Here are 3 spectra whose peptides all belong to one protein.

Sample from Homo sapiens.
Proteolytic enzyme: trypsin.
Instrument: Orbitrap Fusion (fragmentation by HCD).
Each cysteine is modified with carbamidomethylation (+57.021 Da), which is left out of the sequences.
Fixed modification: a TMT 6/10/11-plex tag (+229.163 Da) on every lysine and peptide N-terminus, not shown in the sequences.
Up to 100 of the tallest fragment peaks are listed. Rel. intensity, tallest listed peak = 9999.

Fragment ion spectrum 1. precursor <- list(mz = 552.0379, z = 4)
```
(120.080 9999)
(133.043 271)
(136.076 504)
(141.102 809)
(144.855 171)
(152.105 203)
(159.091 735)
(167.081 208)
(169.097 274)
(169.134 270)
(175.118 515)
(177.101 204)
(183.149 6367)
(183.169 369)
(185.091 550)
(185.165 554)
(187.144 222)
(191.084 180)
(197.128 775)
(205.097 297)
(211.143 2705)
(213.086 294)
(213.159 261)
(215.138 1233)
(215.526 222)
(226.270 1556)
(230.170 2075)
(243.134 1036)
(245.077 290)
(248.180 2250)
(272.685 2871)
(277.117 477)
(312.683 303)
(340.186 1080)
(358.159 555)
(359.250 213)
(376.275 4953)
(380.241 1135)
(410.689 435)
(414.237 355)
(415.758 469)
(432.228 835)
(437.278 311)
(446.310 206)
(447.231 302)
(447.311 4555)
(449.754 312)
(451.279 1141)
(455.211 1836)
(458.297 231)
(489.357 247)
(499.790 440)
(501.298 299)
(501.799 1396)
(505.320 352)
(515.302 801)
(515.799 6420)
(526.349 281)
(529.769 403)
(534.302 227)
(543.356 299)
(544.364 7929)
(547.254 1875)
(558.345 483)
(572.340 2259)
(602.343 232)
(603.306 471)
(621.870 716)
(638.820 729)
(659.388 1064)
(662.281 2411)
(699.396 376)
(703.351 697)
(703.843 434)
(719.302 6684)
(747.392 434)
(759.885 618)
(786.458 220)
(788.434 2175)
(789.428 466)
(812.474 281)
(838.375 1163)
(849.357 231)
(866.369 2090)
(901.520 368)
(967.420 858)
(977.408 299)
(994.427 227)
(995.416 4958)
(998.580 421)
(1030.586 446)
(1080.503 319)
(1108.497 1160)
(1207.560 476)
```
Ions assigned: 376.28 [y1]; 447.31 [y2]; 544.36 [y3]; 272.69 [y3^2+]; 659.39 [y4]; 788.43 [y5]; 901.52 [y6]; 499.79 [y7^2+]; 432.23 [b2]; 547.25 [b3]; 662.28 [b4]; 719.30 [b5]; 866.37 [b6]; 995.42 [b7]; 1108.50 [b8]; 1207.56 [b9]; 359.25 [y1-NH3]; 526.35 [y3-H2O]; 977.41 [b7-H2O]; 838.38 [a6]; 967.42 [a7]; 1080.50 [a8]; 141.10 [int PA-CO]; 169.10 [int PA]; 169.13 [int VP-CO]; 177.10 [int GF-CO]; 183.15 [int PI-CO]; 185.09 [int DP-CO]; 185.17 [int IV-CO]; 197.13 [int VP]; 205.10 [int GF]; 211.14 [int PI]; 213.09 [int DP]; 213.16 [int IV]; 215.14 [int EI-CO]; 243.13 [int EI]; 245.08 [int ED]; 277.12 [int FE]; 340.19 [int PIE]; 358.16 [int IED]; 455.21 [int PIED]; 120.08 [immonium F]; 230.17 [tag ion]
Suggested sequence: SDDDGFEIVPIEDPAK
Confidence: 99%

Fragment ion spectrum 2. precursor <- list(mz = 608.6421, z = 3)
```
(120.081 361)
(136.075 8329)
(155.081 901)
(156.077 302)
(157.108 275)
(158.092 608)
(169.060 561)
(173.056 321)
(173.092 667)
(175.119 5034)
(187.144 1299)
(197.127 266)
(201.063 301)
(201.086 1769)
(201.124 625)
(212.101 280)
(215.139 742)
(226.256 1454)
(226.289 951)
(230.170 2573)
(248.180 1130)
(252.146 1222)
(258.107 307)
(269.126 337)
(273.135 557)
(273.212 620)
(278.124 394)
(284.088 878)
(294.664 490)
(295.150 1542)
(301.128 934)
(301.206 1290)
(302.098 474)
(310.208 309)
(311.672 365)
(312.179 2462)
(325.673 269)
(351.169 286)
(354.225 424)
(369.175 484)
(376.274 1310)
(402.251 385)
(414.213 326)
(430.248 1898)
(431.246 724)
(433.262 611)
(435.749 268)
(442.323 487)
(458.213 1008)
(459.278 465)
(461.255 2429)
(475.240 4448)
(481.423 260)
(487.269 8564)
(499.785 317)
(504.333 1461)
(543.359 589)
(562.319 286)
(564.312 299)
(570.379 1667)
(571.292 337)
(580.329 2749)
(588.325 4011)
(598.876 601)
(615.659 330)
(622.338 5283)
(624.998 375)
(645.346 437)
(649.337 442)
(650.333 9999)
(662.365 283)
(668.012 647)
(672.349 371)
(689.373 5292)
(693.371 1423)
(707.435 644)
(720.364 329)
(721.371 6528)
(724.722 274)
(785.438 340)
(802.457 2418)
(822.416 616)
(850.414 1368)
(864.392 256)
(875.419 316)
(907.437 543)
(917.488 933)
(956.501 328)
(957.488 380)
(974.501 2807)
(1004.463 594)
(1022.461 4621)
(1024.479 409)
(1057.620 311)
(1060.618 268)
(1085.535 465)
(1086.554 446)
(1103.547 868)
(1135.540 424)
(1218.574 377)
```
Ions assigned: 175.12 [y1]; 312.18 [y2]; 475.24 [y3]; 588.33 [y4]; 294.66 [y4^2+]; 689.37 [y5]; 802.46 [y6]; 917.49 [y7]; 974.50 [y8]; 1103.55 [y9]; 301.21 [b1]; 430.25 [b2]; 487.27 [b3]; 650.33 [b4]; 721.37 [b5]; 850.41 [b6]; 907.44 [b7]; 1022.46 [b8]; 1135.54 [b9]; 157.11 [y1-H2O]; 158.09 [y1-NH3]; 295.15 [y2-NH3]; 458.21 [y3-NH3]; 571.29 [y4-NH3]; 672.35 [y5-NH3]; 785.44 [y6-NH3]; 956.50 [y8-H2O]; 957.49 [y8-NH3]; 1085.54 [y9-H2O]; 1004.46 [b8-H2O]; 1218.57 [b10-H2O]; 273.21 [a1]; 402.25 [a2]; 459.28 [a3]; 622.34 [a4]; 693.37 [a5]; 822.42 [a6]; 173.06 [int GD]; 173.09 [int AE-CO]; 187.14 [int LT-CO]; 197.13 [int LT-H2O]; 201.09 [int AE]; 215.14 [int LT]; 258.11 [int AEG]; 273.14 [int YH-CO]; 284.09 [int EGD-H2O]; 301.13 [int YH]; 302.10 [int EGD]; 414.21 [int LYH]; 136.08 [immonium Y]; 230.17 [tag ion]
Suggested sequence: AEGYAEGDLTLYHR
Confidence: 99%

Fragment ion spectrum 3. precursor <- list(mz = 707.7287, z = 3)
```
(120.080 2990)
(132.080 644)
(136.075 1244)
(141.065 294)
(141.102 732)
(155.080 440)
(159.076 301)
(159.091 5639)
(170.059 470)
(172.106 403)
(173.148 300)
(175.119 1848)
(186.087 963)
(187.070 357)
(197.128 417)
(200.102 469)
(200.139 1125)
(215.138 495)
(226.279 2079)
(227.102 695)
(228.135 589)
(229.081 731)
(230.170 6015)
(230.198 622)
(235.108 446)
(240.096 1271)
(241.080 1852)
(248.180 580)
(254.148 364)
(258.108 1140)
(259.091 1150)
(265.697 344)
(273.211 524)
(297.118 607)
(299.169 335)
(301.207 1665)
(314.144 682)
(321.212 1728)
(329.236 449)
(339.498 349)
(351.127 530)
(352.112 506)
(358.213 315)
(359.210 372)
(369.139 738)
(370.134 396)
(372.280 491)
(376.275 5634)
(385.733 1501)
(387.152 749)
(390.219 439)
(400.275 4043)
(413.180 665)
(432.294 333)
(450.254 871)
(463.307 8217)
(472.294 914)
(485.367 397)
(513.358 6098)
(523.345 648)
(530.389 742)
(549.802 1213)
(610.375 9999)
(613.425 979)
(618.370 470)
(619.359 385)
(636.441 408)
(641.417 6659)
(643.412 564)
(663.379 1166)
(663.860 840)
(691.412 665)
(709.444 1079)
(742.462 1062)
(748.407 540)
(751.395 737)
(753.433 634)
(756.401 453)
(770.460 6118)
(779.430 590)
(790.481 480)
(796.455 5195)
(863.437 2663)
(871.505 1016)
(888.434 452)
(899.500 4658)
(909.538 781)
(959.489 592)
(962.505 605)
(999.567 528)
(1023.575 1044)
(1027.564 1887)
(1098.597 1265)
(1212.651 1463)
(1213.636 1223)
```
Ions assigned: 376.28 [y1]; 463.31 [y2]; 610.38 [y3]; 796.46 [y4]; 909.54 [y5]; 1023.58 [y6]; 301.21 [b1]; 400.28 [b2]; 513.36 [b3]; 641.42 [b4]; 770.46 [b5]; 899.50 [b6]; 1027.56 [b7]; 1098.60 [b8]; 1212.65 [b9]; 779.43 [y4-NH3]; 390.22 [y4-NH3^2+]; 753.43 [b5-NH3]; 273.21 [a1]; 372.28 [a2]; 485.37 [a3]; 613.43 [a4]; 742.46 [a5]; 871.51 [a6]; 999.57 [a7]; 172.11 [int QA-CO]; 186.09 [int AN]; 200.10 [int QA]; 200.14 [int NL-CO]; 228.14 [int NL]; 235.11 [int FS]; 240.10 [int QE-H2O]; 241.08 [int EE-H2O]; 258.11 [int QE]; 259.09 [int EE]; 299.17 [int ANL]; 314.14 [int QAN]; 369.14 [int QEE-H2O]; 387.15 [int QEE]; 120.08 [immonium F]; 159.09 [immonium W]; 230.17 [tag ion]
Suggested sequence: AVLQEEQANLWFSK
Confidence: 99%

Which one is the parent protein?
pre-rRNA 2'-O-ribose RNA methyltransferase FTSJ3 (FTSJ3, Q8IY81).

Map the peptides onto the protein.
AEGYAEGDLTLYHR (238-251), AVLQEEQANLWFSK (519-532), SDDDGFEIVPIEDPAK (644-659).

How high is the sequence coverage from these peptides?
The protein has 847 residues and they cover 44 of them (5%).